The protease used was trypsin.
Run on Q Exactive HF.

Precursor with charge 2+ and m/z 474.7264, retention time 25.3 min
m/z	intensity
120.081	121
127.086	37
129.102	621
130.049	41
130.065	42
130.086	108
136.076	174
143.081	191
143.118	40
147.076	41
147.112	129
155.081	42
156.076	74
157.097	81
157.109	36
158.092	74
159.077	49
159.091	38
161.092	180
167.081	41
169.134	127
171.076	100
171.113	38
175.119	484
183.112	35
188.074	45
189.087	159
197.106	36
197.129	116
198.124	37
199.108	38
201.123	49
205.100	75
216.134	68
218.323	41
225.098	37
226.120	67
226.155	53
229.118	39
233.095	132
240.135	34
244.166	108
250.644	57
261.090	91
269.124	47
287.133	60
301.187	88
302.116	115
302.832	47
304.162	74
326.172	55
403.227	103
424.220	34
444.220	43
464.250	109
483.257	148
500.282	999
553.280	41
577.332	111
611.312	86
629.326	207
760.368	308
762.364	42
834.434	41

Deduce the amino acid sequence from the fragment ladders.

Precursor neutral mass is 947.438 Da (m/z 474.7264, charge state 2+).

y series | from C-terminus | start H2O + H+ (19.018):
y1 175.119: +156.101 = R
y2 304.162: +129.043 = E
y3 403.227: +99.065 = V
y4 500.282: +97.055 = P
y5 629.326: +129.044 = E
y6 760.368: +131.042 = M
From the final y ion to the whole peptide (MH+): 188.08 = a gap consistent with G + M, or S + T

Sequence with mass gaps: {188.08}MEPVER.

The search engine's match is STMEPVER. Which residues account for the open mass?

ST weighs 188.080, for the gap of 188.08.
The whole peptide comes to 947.438 Da, against 947.438 measured.

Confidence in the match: 99%
Annotation: 157.109: y1-H2O | 158.092: y1-NH3 | 161.092: a2 | 169.134: internal PV-CO | 171.076: b2-H2O | 175.119: y1 | 189.087: b2 | 197.129: internal PV | 201.123: internal VE-CO | 205.100: internal TM-CO | 229.118: internal VE | 233.095: internal TM | 250.644: y4^2+ | 261.090: internal ME | 287.133: y2-NH3 | 302.116: b3-H2O | 304.162: y2 | 326.172: internal EPV | 403.227: y3 | 483.257: y4-NH3 | 500.282: y4 | 611.312: y5-H2O | 629.326: y5 | 760.368: y6